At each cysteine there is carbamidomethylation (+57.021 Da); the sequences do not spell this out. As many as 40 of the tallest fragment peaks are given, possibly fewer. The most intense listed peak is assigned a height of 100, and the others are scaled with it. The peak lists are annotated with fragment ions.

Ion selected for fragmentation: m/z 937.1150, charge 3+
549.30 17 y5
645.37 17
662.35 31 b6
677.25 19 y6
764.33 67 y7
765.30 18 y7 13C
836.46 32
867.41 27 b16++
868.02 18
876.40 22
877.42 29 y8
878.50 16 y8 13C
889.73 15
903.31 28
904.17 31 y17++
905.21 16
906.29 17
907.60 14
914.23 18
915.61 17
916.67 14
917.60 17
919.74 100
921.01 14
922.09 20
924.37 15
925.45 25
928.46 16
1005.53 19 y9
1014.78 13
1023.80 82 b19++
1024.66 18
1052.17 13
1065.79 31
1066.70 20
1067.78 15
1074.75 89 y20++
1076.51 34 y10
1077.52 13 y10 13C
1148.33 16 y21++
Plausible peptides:
- AN[Deamidated]LTNFPEN[Deamidated]GTFVVNIAQLSQDDSGR | 40%
- ANLTN[Deamidated]FPEN[Deamidated]GTFVVNIAQLSQDDSGR | 25%
- AN[Deamidated]LTNFPENGTFVVN[Deamidated]IAQLSQDDSGR | 5%
- ANLTN[Deamidated]FPENGTFVVN[Deamidated]IAQLSQDDSGR | 5%
- other | 25%
Positional isomers that this scan does not fully resolve.
Neutral mass: 2808.323 Da

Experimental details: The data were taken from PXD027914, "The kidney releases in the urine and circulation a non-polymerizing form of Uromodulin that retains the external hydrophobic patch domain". organism=Homo sapiens. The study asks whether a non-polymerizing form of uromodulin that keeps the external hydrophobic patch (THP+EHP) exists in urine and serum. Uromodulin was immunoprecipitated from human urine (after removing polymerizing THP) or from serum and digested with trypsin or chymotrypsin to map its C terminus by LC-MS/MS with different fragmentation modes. Sample details: method: Orbitrap Fusion Lumos, trypsin digest, CID. The protease used was trypsin. Ions fragmented via CID. Fragments were measured at unit resolution, so match them within 0.5 m/z.